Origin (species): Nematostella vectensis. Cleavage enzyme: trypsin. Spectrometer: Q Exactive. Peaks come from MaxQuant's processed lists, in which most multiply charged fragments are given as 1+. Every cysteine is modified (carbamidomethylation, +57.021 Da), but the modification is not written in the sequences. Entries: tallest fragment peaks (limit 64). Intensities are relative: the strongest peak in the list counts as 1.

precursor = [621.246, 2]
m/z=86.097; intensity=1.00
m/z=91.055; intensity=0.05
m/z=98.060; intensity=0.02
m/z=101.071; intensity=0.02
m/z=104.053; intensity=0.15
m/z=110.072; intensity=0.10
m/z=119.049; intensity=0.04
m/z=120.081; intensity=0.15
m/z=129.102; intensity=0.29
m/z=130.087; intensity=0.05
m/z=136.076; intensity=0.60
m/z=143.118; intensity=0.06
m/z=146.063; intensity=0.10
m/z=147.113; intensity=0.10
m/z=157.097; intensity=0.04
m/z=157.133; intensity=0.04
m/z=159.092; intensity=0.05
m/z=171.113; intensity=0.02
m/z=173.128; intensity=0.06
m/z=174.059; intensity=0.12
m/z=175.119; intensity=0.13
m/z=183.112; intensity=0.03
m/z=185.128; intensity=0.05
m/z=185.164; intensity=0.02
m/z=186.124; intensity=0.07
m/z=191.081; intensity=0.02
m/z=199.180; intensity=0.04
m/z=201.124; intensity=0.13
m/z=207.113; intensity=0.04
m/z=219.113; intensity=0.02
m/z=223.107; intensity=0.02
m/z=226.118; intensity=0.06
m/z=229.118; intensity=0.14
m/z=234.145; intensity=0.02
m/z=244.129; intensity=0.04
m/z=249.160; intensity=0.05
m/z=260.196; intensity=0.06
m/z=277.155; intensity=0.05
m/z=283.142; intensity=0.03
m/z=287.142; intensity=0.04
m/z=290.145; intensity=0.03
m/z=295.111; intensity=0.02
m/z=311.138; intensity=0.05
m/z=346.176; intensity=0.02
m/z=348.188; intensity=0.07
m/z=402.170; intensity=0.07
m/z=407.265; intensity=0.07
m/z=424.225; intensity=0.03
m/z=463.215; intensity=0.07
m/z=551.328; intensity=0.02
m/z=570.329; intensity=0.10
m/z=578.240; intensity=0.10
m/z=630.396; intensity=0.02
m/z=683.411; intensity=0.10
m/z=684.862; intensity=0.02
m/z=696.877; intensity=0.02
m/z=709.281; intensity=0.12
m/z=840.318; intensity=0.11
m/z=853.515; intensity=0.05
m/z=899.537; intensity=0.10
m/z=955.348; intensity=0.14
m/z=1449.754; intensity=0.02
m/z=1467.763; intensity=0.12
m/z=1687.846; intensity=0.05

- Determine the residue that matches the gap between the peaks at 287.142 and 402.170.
  With a residue mass of 115.027, aspartate (D) matches the gap of 115.028.

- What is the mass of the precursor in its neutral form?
  Taking the proton mass 1.00728 off the m/z and then multiplying by 2 gives 1240.477 Da.

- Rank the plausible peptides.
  {"(+42.01)-MLDMMDDNSK": "99%"}

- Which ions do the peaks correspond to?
  immonium L/I at 86.097, y1-H2O at 129.102, immonium M at 104.053, int(LD) at 229.118, y8 at 955.348, int(LD-CO) at 201.124, y6 at 709.281, b1 at 174.059, y7 at 840.318, y5 at 578.240, y1 at 147.113, a1 at 146.063, b3 at 402.170, y3 at 348.188, y4 at 463.215, y1-NH3 at 130.087, b2 at 287.142, y2 at 234.145

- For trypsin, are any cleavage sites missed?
  Missed cleavages: none.

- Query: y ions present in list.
  y1, y2, y3, y4, y5, y6, y7 and y8.

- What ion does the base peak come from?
  m/z 86.097 is labelled immonium L/I, which refers to the immonium ion of leucine or isoleucine.